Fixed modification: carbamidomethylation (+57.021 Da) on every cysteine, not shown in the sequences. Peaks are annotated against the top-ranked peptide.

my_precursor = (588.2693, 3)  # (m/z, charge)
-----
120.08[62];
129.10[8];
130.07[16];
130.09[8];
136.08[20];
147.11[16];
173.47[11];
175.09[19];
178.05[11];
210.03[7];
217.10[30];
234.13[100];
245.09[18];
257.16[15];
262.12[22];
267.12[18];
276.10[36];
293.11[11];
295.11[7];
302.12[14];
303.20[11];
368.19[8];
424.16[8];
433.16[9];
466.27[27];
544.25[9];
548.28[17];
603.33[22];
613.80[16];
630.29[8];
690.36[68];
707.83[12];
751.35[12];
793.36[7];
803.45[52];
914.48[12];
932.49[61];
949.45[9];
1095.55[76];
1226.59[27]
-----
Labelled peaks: 147.11 [y1 +K], 303.20 [y3 +GV], 466.27 [y4 +Y], 603.33 [y5 +H], 690.36 [y6 +S], 803.45 [y7 +I], 932.49 [y8 +E], 1095.55 [y9 +Y], 548.28 [y9^2+], 1226.59 [y10 +M], 613.80 [y10^2+], 707.83 [y12^2+ +GM], 751.35 [y13^2+ +S], 262.12 [b2 +NF], 129.10 [y1-H2O], 130.09 [y1-NH3], 914.48 [y8-H2O], 245.09 [b2-NH3], 234.13 [a2], 267.12 [internal-MY-CO], 276.10 [internal-SGM], 293.11 [internal-YE], 295.11 [internal-MY], 424.16 [internal-MYE], 120.08 [F immonium], 136.08 [Y immonium]
Candidate: NFSGMMYEISHYGVK (near certain, 99%)
Chemical formula: C79H115N19O23S2; Calculated monoisotopic mass: 1761.7855 Da; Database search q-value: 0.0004; Protein's organism: Kuenenia stuttgartiensis

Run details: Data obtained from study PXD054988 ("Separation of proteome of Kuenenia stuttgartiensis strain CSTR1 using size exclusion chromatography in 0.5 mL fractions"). Taxonomy: Candidatus Kuenenia stuttgartensis. Recorded for this sample: run type: fraction series; strain: CSTR1; material: cell extract; extract: size exclusion fraction F18 (0.5 mL); fraction: F18. Digestion: trypsin. Instrument and fragmentation method: Orbitrap Fusion, HCD.